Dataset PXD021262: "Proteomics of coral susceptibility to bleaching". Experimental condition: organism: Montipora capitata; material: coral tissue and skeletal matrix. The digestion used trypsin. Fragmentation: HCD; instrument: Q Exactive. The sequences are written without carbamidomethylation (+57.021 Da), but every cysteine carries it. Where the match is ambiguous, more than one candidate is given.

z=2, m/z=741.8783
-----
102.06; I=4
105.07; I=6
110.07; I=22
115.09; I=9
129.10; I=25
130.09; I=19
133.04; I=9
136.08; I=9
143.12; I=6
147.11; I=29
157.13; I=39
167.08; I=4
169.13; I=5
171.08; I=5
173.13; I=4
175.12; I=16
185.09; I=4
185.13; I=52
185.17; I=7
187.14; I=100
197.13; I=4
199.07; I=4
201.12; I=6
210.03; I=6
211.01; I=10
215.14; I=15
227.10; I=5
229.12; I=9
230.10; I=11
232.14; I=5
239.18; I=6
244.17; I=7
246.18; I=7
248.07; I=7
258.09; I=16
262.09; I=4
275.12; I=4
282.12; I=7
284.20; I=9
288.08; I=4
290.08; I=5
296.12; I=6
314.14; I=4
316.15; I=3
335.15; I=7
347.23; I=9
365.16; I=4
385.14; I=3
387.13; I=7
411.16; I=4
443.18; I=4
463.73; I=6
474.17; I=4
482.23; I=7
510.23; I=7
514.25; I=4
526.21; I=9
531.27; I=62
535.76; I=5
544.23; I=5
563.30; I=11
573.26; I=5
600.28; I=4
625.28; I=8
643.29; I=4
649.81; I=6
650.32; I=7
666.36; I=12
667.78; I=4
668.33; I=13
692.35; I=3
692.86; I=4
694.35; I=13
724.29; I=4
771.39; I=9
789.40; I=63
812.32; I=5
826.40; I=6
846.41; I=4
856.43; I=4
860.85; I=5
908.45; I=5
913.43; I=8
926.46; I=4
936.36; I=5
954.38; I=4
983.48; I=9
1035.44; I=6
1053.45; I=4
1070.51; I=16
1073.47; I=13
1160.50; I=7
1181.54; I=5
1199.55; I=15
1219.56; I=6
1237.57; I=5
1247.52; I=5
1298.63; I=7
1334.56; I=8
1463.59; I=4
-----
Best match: no peptide assigned